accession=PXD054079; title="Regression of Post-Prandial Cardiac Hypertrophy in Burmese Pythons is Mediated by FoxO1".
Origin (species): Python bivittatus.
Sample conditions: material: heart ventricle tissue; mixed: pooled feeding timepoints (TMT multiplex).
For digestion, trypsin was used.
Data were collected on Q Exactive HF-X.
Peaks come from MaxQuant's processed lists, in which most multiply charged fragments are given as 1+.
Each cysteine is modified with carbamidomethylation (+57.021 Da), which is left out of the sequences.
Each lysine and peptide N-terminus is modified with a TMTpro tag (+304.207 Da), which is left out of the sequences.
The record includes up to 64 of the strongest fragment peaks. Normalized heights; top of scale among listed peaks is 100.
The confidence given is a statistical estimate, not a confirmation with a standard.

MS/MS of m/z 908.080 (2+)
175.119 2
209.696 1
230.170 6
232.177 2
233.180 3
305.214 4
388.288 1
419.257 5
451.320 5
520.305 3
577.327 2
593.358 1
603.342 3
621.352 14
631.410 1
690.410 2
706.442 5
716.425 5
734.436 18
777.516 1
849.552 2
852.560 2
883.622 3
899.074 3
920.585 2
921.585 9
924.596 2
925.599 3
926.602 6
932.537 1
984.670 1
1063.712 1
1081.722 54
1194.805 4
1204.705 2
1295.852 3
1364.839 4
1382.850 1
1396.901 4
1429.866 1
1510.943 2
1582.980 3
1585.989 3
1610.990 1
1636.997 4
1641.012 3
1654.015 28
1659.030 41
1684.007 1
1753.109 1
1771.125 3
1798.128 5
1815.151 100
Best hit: NTTIPTKK
Confidence: high, 99%
Mods: only the fixed ones
Chemical formula: C63[13C]21H146N14[15N]6O22
Matched intensity: 63%
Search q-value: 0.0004
From protein: Stress-70 protein, mitochondrial (HSPA9, A0A9F2RE77)
Observed mass: 1814.145 Da
Stretches of unproven order: none
Peak assignments: 451.320 [y(1) +K] | 883.622 [y(2) +K] | 984.670 [y(3) +T] | 1081.722 [y(4) +P] | 1194.805 [y(5) +I] | 1295.852 [y(6) +T] | 1396.901 [y(7) +T] | 419.257 [b(1) +N] | 520.305 [b(2) +T] | 621.352 [b(3) +T] | 734.436 [b(4) +I] | 932.537 [b(6) +PT] | 1364.839 [b(7) +K] | 1063.712 [y(4)-H2O] | 603.342 [b(3)-H2O] | 716.425 [b(4)-H2O] | 593.358 [a(3)] | 706.442 [a(4)] | 899.074 [p-H2O(2+)] | 1815.151 [p] | 631.410 [PTK internal] | 305.214 [cleaved tag]